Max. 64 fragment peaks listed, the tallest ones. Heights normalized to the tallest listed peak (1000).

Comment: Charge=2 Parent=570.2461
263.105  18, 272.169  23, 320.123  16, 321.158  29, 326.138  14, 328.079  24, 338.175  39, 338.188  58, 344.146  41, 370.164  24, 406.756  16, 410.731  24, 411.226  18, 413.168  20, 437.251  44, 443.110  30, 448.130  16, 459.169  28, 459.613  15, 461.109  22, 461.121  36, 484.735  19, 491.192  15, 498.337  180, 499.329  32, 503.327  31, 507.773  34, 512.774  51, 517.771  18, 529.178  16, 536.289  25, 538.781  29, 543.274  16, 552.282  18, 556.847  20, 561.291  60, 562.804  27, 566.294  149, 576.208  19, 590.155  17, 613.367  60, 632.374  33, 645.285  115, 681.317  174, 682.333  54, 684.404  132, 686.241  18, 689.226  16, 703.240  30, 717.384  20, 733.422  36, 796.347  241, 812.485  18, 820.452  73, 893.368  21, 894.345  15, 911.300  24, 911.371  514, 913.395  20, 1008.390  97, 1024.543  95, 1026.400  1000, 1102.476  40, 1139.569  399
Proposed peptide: IDDDDEVYR
ID confidence: very strong
Not ruled out: -
Modified residues: none; Theoretical neutral mass: 1138.4778 Da; Mass error: -0.2 ppm; Cleavages seen: 7 of 8; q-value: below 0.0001; Protein match: Protein translocase subunit SecA (secA, B8H392); Location: 411-419; Species: Caulobacter vibrioides; Neutral mass: 1138.478 Da; Stretches of unproven order: Y8-R9
Interpreted peaks:
  321.158 y2-17
  326.138 b3-18
  338.188 y2
  344.146 b3
  437.251 y3
  459.169 b4
  566.294 y4
  681.317 y5
  703.240 b6
  796.347 y6
  893.368 y7-18
  894.345 y7-17
  911.371 y7
  1008.390 y8-18
  1026.400 y8

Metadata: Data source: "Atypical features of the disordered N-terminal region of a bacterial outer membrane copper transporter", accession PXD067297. Species sampled: Caulobacter vibrioides NA1000. Conditions of this sample: strain: NA1000; medium: PYE. Proteins were digested with trypsin. Acquisition was done on timsTOF Pro.